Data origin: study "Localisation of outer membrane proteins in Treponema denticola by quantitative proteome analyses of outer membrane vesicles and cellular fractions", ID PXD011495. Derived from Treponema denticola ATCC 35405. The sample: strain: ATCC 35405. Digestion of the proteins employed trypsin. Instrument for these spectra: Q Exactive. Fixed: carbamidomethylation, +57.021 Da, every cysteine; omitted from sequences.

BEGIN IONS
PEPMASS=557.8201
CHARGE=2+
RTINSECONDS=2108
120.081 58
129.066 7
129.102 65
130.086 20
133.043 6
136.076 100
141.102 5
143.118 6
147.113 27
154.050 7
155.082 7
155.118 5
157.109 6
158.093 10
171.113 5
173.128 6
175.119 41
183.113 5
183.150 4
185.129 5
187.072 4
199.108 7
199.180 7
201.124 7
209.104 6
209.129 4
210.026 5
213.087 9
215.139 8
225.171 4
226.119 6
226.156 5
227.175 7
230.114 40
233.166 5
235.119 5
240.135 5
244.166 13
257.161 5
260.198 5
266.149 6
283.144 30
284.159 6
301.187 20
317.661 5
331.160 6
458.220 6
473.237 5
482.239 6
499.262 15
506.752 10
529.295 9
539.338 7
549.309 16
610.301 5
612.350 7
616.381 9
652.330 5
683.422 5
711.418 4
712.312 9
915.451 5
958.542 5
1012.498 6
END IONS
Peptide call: RLNDLVTQR (high, 90%)
Modified residues: none | Molecular formula: C46H83N17O15 | Share of listed intensity explained: 16% | Bonds covered: 5 of 8 | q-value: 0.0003 | From protein: Peptidase, M16 family (TDE_1865, Q73LJ7) | Protein positions: 678-686 | Taxon: Treponema denticola | Measured neutral mass: 1113.626 Da | Order taken from the database: L2-D4, T7-Q8
Matched peaks: 157.109 y1-H2O; 158.093 y1-NH3; 175.119 y1; 482.239 b4-NH3; 499.262 b4; 549.309 precursor-NH3²⁺; 612.350 b5; 616.381 y5; 683.422 a6; 711.418 b6; 958.542 y8